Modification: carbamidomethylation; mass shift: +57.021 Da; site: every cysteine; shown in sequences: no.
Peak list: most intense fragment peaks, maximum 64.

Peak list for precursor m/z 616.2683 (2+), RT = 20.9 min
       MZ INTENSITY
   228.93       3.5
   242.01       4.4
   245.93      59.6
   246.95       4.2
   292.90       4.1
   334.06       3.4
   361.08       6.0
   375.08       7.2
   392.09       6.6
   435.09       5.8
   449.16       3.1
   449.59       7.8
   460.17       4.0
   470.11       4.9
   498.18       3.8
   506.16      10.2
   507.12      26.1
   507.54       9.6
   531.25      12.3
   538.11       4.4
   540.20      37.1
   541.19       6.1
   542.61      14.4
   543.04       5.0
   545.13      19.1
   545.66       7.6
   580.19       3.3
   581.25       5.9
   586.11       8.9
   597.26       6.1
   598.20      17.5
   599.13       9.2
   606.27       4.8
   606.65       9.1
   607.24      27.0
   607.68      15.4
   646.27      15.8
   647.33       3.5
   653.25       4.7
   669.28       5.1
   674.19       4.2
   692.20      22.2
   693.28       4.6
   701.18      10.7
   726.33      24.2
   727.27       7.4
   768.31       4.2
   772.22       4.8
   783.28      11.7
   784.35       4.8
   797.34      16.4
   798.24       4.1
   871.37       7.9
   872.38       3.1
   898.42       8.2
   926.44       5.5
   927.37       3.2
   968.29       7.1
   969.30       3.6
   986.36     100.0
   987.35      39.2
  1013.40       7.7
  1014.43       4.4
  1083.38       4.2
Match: FADDHDAVDAR [almost certain]
PTMs: none
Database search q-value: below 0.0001
What each peak is: y2 at 245.93, b3 at 334.06, y3 at 361.08, b4 at 449.16, y4 at 460.17, y9²⁺ at 507.12, y5 at 531.25, y10²⁺ at 542.61, b5 at 586.11, p-H2O²⁺ at 607.24, y6 at 646.27, y6+i at 647.33, b6 at 701.18, b7 at 772.22, y7 at 783.28, y7+i at 784.35, b8 at 871.37, b8+i at 872.38, y8 at 898.42, b9-H2O at 968.29, b9-H2O+i at 969.30, b9 at 986.36, b9+i at 987.35, y9 at 1013.40, y9+i at 1014.43

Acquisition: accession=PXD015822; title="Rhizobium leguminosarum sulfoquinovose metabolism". The sample was obtained from Rhizobium cf. leguminosarum. Sample details: material: whole cell lysate; treatment: sulfoquinovose. The protease used was trypsin. Instrument and fragmentation method: LTQ Orbitrap Elite, CID. Fragment tolerance: 0.5 m/z.